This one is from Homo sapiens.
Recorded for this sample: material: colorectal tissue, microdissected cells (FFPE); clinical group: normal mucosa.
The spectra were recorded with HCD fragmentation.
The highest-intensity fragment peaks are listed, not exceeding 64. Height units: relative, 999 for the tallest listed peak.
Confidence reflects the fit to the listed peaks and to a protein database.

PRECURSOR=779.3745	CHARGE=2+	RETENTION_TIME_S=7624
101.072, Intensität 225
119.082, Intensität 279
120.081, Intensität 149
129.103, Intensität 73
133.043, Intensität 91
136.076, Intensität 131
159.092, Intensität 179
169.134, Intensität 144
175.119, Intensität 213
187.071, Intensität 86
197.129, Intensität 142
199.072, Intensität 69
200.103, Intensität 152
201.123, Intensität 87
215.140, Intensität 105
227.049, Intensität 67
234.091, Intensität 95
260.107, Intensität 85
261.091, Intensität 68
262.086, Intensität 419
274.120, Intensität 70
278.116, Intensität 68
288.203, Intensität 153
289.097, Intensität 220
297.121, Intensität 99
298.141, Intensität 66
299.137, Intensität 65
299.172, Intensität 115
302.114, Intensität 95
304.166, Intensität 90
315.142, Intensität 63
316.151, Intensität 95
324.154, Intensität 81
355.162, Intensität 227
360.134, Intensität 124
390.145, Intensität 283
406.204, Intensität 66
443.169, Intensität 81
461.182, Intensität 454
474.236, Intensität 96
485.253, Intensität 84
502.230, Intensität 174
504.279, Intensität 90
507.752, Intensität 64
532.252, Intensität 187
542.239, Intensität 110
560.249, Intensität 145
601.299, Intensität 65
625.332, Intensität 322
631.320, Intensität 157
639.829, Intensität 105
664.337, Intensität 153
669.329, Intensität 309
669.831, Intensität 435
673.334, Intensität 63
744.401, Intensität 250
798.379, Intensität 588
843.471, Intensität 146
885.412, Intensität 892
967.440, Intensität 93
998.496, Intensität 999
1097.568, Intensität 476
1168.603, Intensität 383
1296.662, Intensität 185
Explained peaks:
mz,ion
175.119,y(1)+ +R
485.253,y(3)+ +YF
798.379,y(6)+ +PSE
885.412,y(7)+ +S
998.496,y(8)+ +L
1097.568,y(9)+ +V
1168.603,y(10)+ +A
1296.662,y(11)+ +Q
262.086,b(2)+ +TC[Carbamidomethyl]
390.145,b(3)+ +Q
461.182,b(4)+ +A
560.249,b(5)+ +V
673.334,b(6)+ +L
639.829,y(11)-H2O++
443.169,b(4)-H2O+
542.239,b(5)-H2O+
234.091,a(2)+
200.103,internal QA
201.123,internal LS
289.097,internal C[Carbamidomethyl]Q
299.172,internal QAV
360.134,internal C[Carbamidomethyl]QA
101.072,Q immonium
120.081,F immonium
133.043,C(cam) immonium
136.076,Y immonium
Proposed sequence: TC[Carbamidomethyl]QAVLSPSEYFR
Probability correct: 99%
Mods: carbamidomethylation on C2; Calculated mass: 1556.7293 Da; Error: +3.3 ppm; Share of listed intensity explained: 58%; Bonds covered: 8 of 12; From protein: IgGFc-binding protein (FCGBP, Q9Y6R7); Position in protein: 5062-5074; Taxon: Homo sapiens; Observed mass: 1556.734 Da